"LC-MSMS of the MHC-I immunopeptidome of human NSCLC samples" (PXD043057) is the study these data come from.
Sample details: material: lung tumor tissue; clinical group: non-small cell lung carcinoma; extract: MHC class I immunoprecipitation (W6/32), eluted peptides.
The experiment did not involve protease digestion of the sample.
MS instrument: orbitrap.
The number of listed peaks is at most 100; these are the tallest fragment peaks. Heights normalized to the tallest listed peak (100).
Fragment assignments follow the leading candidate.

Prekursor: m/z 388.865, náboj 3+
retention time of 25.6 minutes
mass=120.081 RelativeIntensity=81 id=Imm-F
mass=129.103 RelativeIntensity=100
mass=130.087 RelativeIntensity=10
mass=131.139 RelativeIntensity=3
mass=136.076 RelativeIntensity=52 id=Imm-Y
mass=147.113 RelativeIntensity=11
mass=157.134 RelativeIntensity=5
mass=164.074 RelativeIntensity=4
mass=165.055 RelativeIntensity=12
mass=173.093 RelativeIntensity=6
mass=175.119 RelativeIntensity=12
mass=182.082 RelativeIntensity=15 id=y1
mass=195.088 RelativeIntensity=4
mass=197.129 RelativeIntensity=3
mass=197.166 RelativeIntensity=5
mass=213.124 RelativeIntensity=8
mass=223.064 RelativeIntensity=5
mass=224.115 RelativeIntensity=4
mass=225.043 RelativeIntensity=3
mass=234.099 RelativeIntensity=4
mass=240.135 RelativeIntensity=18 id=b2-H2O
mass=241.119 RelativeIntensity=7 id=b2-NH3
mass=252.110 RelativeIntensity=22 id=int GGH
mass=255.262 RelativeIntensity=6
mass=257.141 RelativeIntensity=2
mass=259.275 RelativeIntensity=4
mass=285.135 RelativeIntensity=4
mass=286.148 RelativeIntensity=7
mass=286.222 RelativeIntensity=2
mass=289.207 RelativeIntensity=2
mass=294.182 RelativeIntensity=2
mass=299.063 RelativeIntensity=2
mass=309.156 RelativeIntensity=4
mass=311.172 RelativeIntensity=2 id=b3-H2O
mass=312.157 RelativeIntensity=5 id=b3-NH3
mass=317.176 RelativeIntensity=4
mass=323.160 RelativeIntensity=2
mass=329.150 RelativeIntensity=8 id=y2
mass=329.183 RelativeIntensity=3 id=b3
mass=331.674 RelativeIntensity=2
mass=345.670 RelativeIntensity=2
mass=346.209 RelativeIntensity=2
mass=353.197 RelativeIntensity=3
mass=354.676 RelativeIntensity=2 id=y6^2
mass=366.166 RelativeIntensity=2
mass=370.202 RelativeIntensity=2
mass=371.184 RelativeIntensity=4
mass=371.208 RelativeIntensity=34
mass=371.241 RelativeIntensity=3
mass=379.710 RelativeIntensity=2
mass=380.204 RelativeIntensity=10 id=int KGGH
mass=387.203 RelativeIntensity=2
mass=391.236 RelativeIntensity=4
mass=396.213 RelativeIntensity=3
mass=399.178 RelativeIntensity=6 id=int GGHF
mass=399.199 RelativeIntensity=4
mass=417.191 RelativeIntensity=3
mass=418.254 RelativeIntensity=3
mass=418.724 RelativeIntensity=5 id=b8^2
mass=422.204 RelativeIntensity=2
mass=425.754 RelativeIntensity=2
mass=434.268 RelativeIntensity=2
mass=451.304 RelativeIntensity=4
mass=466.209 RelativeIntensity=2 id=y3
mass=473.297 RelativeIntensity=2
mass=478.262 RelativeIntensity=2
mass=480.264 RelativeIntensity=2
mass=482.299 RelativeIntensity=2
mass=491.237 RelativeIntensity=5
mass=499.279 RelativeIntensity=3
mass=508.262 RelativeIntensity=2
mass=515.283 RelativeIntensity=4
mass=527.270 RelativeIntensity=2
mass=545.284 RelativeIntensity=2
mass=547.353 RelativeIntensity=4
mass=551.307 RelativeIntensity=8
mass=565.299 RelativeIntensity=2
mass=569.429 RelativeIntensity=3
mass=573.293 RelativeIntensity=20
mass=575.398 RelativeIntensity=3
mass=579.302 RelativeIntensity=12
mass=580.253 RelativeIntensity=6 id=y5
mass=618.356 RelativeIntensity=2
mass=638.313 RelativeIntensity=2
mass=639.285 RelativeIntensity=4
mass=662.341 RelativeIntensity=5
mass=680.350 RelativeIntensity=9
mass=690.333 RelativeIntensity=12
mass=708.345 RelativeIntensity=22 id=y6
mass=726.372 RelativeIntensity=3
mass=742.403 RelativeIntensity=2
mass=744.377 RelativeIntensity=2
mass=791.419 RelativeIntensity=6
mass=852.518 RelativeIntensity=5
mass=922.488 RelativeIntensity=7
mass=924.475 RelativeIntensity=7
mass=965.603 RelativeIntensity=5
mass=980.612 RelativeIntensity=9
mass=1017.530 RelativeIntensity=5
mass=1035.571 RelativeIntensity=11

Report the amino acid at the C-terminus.
That is tyrosine (Y).

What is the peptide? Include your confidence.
{"KEAQKGGHFY": "almost certain, 99%"}

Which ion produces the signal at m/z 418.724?
m/z 418.724: b8^2, the first 8 residues (KEAQKGGH), charge 2+.